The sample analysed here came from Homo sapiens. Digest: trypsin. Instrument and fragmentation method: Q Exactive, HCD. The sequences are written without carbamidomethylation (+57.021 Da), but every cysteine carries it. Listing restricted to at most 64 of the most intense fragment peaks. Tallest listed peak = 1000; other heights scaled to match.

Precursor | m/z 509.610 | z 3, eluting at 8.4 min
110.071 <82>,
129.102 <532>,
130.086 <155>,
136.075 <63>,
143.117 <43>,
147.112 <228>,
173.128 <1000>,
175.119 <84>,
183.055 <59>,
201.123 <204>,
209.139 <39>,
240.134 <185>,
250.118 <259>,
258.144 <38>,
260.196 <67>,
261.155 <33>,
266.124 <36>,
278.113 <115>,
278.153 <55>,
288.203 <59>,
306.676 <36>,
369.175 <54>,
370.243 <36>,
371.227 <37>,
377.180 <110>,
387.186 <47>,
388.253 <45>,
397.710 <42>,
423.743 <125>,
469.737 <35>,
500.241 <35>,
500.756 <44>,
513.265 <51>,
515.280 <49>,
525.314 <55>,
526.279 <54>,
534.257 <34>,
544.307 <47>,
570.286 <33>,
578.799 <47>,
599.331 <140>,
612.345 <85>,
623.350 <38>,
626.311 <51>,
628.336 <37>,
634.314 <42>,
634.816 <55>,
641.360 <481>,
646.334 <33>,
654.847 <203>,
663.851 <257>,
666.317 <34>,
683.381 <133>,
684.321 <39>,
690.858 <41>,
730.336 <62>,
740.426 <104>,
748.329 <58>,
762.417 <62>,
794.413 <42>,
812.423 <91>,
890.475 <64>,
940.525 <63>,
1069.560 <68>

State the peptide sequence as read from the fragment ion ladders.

For the precursor at m/z 509.610 in charge state 3+, the neutral mass is 1525.808 Da.

Reading from the C-terminal end, the y series starts at water plus a proton (19.018):
y1 147.112: +128.094 = K
y2 260.196: +113.084 = L/I
y3 388.253: +128.057 = Q
y4 525.314: +137.061 = H
y5 612.345: +87.031 = S
y6 683.381: +71.036 = A
y7 812.423: +129.042 = E
y8 940.525: +128.102 = K
y9 1069.560: +129.035 = E
Step from the final y ion to the whole peptide (MH+): 457.26 = an unassigned stretch

Result: [457.26 Da]EKEASHQLK, incomplete where a mass is shown. Each L may be isoleucine.

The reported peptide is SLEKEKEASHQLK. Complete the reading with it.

SLEK accounts for the 457.26 gap (calc. 457.254).
Total: 1525.810 Da calculated, 1525.808 Da from the precursor.

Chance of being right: 99%
Ion assignments:
* 110.071 = immonium H
* 129.102 = y1-H2O+
* 130.086 = y1-NH3+
* 147.112 = y1+
* 173.128 = a2+
* 201.123 = b2+
* 240.134 = EK-H2O internal
* 258.144 = EK internal
* 260.196 = y2+
* 266.124 = HQ internal
* 306.676 = y5++
* 369.175 = EKE-H2O internal
* 370.243 = y3-H2O+
* 371.227 = y3-NH3+
* 387.186 = EKE internal
* 388.253 = y3+
* 397.710 = y7-H2O++
* 515.280 = EKEK internal
* 525.314 = y4+
* 526.279 = y9-H2O++
* 570.286 = b10++
* 599.331 = y10++
* 612.345 = y5+
* 634.314 = b11++
* 634.816 = b11++ 13C
* 654.847 = y11-H2O++
* 663.851 = y11++
* 683.381 = y6+
* 690.858 = b12++
* 794.413 = y7-H2O+
* 812.423 = y7+
* 940.525 = y8+
* 1069.560 = y9+